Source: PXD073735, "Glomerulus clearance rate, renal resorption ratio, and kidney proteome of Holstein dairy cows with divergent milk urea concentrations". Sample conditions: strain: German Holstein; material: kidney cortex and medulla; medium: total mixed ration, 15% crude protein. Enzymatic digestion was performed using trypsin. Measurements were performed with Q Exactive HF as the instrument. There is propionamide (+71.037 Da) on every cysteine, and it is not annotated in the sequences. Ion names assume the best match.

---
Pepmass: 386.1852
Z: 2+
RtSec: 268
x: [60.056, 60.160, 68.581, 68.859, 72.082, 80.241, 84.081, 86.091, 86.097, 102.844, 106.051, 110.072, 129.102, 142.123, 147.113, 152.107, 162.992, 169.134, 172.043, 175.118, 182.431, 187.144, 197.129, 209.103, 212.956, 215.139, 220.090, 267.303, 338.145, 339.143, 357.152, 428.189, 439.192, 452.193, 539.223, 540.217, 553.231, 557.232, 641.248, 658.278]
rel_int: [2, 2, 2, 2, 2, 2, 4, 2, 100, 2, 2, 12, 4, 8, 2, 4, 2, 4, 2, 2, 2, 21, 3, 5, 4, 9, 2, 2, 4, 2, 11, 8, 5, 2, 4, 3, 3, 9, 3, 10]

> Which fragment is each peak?
| m/z | ion |
|---|---|
| 86.097 | Imm-L/I |
| 187.144 | a2 |
| 110.072 | Imm-H |
| 357.152 | y3 |
| 658.278 | y6 |
| 557.232 | y5 |
| 215.139 | b2 |
| 428.189 | y4 |
| 209.103 | AH internal |
| 439.192 | TEAH internal |
| 539.223 | y5-H2O |
| 338.145 | EAH internal |
| 641.248 | y6-NH3 |
| 197.129 | b2-H2O |
| 452.193 | EAHN internal |
| 220.090 | y2 |
| 106.051 | y1 |
| 339.143 | y3-H2O |

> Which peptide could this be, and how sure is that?
LTEAHNS
Match confidence: very strong
Other candidates: -

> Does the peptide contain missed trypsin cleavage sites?
None.

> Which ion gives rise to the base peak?
At m/z 86.097 the ion is Imm-L/I, which denotes the immonium ion of leucine or isoleucine.

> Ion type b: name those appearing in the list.
b2.